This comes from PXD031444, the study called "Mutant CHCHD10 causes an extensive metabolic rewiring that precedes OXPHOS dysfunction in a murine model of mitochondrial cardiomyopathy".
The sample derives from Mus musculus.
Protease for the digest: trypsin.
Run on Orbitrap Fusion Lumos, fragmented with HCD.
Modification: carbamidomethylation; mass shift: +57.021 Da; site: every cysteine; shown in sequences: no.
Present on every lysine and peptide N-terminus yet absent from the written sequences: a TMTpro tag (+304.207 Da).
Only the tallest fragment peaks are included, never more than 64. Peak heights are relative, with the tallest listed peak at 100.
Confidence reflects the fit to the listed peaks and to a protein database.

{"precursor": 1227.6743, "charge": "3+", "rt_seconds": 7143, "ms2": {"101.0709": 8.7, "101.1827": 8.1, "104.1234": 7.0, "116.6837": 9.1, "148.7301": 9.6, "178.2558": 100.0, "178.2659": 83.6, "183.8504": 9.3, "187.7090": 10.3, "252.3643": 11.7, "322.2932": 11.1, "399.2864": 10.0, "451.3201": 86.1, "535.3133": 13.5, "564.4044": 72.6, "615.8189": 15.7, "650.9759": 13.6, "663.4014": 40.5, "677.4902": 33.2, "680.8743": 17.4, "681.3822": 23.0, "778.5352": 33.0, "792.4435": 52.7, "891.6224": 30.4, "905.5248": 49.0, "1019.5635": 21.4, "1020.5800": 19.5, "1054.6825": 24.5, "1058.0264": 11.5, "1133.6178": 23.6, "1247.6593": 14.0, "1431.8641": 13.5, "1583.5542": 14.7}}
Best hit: SSIAELNNNIQSVSDTSSVTFQYLTLLK (confidence 90%)
Modified residues: only the fixed ones
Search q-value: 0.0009
Source protein: Fibrinogen beta chain (Fgb, Q8K0E8)
Protein positions: 115-142
Stretches of unproven order: S1-A4, I10-Q22
Peak identities:
m/z 101.07: immonium Q
m/z 451.32: y1
m/z 564.40: y2
m/z 663.40: b4
m/z 677.49: y3
m/z 778.54: y4
m/z 792.44: b5
m/z 891.62: y5
m/z 905.52: b6
m/z 1019.56: b7
m/z 1054.68: y6
m/z 1133.62: b8
m/z 1247.66: b9